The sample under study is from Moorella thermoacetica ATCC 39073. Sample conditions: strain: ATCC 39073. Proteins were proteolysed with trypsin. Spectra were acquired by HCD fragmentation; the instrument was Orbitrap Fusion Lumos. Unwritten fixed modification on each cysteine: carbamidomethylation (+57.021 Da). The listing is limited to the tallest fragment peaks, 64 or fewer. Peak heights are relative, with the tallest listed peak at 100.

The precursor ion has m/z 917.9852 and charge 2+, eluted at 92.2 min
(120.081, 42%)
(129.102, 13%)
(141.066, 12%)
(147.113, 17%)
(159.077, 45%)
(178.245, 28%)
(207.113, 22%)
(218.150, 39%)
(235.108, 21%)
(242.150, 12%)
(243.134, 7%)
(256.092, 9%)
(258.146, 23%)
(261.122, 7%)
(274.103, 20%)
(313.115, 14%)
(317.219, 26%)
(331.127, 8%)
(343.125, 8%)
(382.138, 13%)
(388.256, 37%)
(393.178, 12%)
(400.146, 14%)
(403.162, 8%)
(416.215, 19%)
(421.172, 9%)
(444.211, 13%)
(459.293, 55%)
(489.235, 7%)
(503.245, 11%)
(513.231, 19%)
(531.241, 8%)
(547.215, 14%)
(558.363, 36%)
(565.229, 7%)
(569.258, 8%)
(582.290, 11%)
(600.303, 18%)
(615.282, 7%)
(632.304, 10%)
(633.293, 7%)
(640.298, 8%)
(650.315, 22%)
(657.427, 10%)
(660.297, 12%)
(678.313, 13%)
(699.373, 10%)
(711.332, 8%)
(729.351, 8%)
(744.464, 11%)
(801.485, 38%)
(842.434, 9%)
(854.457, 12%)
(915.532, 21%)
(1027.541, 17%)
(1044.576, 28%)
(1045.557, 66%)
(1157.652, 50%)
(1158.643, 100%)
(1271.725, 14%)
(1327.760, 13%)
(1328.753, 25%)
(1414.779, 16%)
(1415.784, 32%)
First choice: FSN(deam)ASGILENGSVVAAVAK [98%]
Explained intensity: 58%
Bonds covered: 16 of 18
Source protein: Copper amine oxidase-like protein (Moth_2343, Q2RG10)
Location: 149-167
Taxon: Moorella thermoacetica
Observed mass: 1833.956 Da
Stretches of unproven order: F1-S2, N3-A4
Annotation:
120.081: Imm-F
129.102: y1-H2O
141.066: AS-H2O internal
147.113: y1
159.077: AS internal
207.113: a2
218.150: y2
235.108: b2
242.150: VAA internal
243.134: LE internal
256.092: SN(deam)A-H2O internal
258.146: SGI internal
274.103: SN(deam)A internal
317.219: y3
331.127: N(deam)ASG internal
388.256: y4
393.178: a4
403.162: b4-H2O
421.172: b4
459.293: y5
547.215: b6-H2O
558.363: y6
565.229: b6
650.315: a7
657.427: y7
660.297: b7-H2O
678.313: b7
744.464: y8
801.485: y9
915.532: y10
1027.541: y11-NH3
1044.576: y11
1157.652: y12
1327.760: y14